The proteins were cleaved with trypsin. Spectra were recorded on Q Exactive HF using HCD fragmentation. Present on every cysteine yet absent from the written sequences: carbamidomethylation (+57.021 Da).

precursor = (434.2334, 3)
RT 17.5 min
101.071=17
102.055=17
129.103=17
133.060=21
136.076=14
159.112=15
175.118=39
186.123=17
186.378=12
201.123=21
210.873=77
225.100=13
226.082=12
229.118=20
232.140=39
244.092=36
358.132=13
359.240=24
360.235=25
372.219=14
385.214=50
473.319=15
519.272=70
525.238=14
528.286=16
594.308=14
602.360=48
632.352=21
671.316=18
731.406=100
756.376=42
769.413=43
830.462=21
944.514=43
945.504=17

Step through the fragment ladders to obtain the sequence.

The precursor at m/z 434.2334, charge 3+, has a neutral mass of 1299.678 Da.

y series (read from the C-terminus; start 19.018, water plus a proton):
y1 175.118: +156.100 = R
y2 232.140: +57.022 = G
y3 360.235: +128.095 = K
y4 473.319: +113.084 = L/I
y5 602.360: +129.041 = E
y6 731.406: +129.046 = E
y7 830.462: +99.056 = V
y8 944.514: +114.052 = N
Last y -> MH+ (whole peptide): 356.17 = a gap of unknown composition

Putting the steps together: <356.17>NVEELKGR. This is not a full sequence. I and L are not distinguished.

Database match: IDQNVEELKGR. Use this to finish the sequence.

356.17 Da is IDQ, whose residues add up to 356.170.
Peptide mass: 1299.678 Da (calculated).

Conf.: almost certain
Marked peaks: 101.071 -> imm(Q), 102.055 -> imm(E), 175.118 -> y1, 186.123 -> int. KG, 201.123 -> a2, 229.118 -> b2, 232.140 -> y2, 244.092 -> int. DQ, 358.132 -> int. DQN, 360.235 -> y3, 473.319 -> y4, 594.308 -> y10 2+, 602.360 -> y5, 731.406 -> y6, 830.462 -> y7, 944.514 -> y8